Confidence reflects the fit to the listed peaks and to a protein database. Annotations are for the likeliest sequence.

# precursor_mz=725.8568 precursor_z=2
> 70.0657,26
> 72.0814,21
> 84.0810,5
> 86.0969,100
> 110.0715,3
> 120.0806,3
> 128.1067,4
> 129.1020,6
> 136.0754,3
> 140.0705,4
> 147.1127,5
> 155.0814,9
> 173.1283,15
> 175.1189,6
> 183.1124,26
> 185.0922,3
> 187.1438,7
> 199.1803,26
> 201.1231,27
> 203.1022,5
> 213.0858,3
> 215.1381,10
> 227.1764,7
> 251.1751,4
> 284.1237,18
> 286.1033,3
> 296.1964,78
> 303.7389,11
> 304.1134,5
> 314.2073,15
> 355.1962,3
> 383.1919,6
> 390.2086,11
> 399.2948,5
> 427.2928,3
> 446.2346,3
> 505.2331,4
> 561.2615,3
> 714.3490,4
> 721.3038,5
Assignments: V immonium 72.0814; L/I immonium 86.0969; a2 173.1283; y1 175.1189; b2-H2O 183.1124; int(TL-CO) 187.1438; int(LI-CO) 199.1803; b2 201.1231; int(TL) 215.1381; int(LI) 227.1764; int(SDT-H2O) 286.1033; b3-H2O 296.1964; int(SDT) 304.1134; b3 314.2073; y3 390.2086; a4 399.2948; b4 427.2928; y4 505.2331; y6 721.3038
Candidate peptides: {"VTLISDTSEDTNR": "high"}
PTMs: none
Chemical formula: C58H99N17O26
Matched intensity: 74%
Bonds covered: 7 of 12
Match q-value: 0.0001
Protein match: Cell shape-determining protein MreC (mreC, A0A3F3H172)
Protein's organism: Fructobacillus tropaeoli
Precursor neutral mass: 1449.699 Da
Order taken from the database: V1-T2, S5-T7, S8-E9, T11-N12

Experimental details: organism=Fructobacillus tropaeoli. Sample conditions: strain: CRL 2034; material: cell-free extract; medium: MRSf; time: 24 h growth; extract: size-exclusion chromatography selenium peak fraction, trypsin digest. The sample was digested using trypsin. Note that the data were acquired on Q Exactive HF with HCD fragmentation.